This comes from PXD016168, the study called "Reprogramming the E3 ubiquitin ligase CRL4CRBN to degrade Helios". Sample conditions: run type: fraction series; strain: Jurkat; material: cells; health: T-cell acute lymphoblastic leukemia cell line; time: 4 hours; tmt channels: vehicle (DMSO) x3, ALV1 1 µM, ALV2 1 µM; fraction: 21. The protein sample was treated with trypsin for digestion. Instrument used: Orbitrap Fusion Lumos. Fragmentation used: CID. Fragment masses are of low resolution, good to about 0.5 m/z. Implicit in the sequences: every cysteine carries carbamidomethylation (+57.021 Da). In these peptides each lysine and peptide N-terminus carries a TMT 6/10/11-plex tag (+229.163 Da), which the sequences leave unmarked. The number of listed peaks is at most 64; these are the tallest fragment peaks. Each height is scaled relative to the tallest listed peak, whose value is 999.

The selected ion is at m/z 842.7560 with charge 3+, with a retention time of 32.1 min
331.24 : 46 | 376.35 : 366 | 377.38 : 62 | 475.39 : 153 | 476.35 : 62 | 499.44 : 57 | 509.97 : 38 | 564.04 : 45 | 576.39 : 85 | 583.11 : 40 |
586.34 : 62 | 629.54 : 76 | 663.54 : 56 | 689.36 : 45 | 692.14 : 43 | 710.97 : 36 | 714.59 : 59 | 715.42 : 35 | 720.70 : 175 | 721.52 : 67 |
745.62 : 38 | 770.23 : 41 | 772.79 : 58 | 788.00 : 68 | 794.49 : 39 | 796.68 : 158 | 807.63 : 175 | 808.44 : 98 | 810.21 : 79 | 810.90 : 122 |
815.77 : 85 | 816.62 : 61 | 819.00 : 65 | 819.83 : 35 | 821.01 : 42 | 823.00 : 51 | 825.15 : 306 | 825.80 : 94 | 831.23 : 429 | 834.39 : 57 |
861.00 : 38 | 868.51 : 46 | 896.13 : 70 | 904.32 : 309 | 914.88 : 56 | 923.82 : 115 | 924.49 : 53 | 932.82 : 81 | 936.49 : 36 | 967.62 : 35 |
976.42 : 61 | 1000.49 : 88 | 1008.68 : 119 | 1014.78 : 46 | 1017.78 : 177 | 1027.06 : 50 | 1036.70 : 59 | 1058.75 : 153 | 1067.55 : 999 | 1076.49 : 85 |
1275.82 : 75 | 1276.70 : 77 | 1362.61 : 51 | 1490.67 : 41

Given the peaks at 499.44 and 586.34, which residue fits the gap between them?
Here the gap is 86.90, a match for serine (S) with its residue mass of 87.03.

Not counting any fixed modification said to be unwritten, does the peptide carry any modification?
Negative.

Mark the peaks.
b1 at 331.24, y1 at 376.35, y1 isotope at 377.38, y2 at 475.39, y2 isotope at 476.35, b3 at 499.44, y3 at 576.39, y9++ at 583.11, b4 at 586.34, b12-H2O++ at 629.54, y4 at 663.54, y11++ at 692.14, b6 at 714.59, b6 isotope at 715.42, y5 at 720.70, y5 isotope at 721.52, b15++ at 796.68, y6 at 807.63, y6 isotope at 808.44, b8-NH3 at 868.51, b17++ at 904.32, b18-H2O++ at 923.82, b18++ at 932.82, b9 at 1000.49, y19++ at 1014.78, b20-H2O++ at 1017.78, y8 at 1036.70, b21++ at 1076.49, b12 at 1275.82, b13 at 1362.61, b14 at 1490.67

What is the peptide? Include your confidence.
TPASGANGDGSMSQTQSGSTVK
Assignment confidence: very strong, 99%
Alternatives: -

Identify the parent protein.
Protease 1 (P15636, Achromobacter lyticus), residues 290 to 311.

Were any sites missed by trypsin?
Zero.

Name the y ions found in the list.
y1, y2, y3, y4, y5, y6, y8, y9, y11 and y19.